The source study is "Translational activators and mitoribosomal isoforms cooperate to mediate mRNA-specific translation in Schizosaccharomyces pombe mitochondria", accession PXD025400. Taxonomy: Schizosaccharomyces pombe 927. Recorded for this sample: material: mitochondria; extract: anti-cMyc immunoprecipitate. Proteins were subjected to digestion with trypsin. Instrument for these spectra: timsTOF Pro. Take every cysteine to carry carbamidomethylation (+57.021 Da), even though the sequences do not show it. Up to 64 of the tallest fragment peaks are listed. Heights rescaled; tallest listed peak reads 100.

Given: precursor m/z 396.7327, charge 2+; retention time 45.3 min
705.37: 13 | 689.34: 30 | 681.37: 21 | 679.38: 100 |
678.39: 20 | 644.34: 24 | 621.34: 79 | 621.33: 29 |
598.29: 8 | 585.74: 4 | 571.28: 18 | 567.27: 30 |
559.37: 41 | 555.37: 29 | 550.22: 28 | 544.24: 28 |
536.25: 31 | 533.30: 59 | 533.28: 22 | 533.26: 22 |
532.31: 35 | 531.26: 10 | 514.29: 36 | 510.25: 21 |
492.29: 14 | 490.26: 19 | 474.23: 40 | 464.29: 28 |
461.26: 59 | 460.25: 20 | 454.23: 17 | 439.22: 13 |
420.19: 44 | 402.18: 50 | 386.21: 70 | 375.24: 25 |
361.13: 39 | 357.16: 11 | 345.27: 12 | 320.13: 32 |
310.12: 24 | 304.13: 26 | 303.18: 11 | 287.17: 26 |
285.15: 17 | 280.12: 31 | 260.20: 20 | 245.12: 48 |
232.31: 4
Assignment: LFASNIK - fairly confident
PTMs: none
Monoisotopic mass: 791.4541 Da
Error: -4.1 ppm
Share of listed intensity explained: 19%
Bond coverage: 4 of 6
Protein: Uncharacterized ABC transporter ATP-binding protein C323.04 (SPAC323.04, Q9UT95)
Protein positions: 317-323
Measured neutral mass: 791.451 Da
Labelled peaks:
260.20 → y2
461.26 → y4
532.31 → y5
679.38 → y6
533.26 → b5
514.29 → y5-H2O